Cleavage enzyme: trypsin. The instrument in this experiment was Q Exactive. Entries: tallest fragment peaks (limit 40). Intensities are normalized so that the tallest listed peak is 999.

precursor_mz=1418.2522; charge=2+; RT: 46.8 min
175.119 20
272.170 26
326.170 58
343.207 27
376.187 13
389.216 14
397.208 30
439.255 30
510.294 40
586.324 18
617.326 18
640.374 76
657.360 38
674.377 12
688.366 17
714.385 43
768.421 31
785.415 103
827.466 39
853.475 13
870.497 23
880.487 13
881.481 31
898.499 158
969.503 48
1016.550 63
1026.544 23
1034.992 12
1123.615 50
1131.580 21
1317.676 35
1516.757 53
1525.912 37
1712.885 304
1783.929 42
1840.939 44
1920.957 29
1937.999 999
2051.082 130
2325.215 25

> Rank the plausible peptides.
APIDLFQLPGAPVAQSVDTFQPSIAPR
Probability: 99%

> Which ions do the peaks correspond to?
175.119 → y1
272.170 → y2
326.170 → internal-PID
343.207 → y3
376.187 → internal-DLF
389.216 → internal-LFQ
397.208 → b4
439.255 → internal-PIDL
510.294 → b5
586.324 → internal-PIDLF
640.374 → y6
657.360 → b6
785.415 → b7
880.487 → b8-H2O
881.481 → b8-NH3
898.499 → b8
969.503 → y19^2
1016.550 → y9
1123.615 → b11
1131.580 → y10
1317.676 → y12
1516.757 → y14
1712.885 → y16
1783.929 → y17
1840.939 → y18
1920.957 → y19-NH3
1937.999 → y19
2051.082 → y20

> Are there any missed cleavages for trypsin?
The peptide contains none.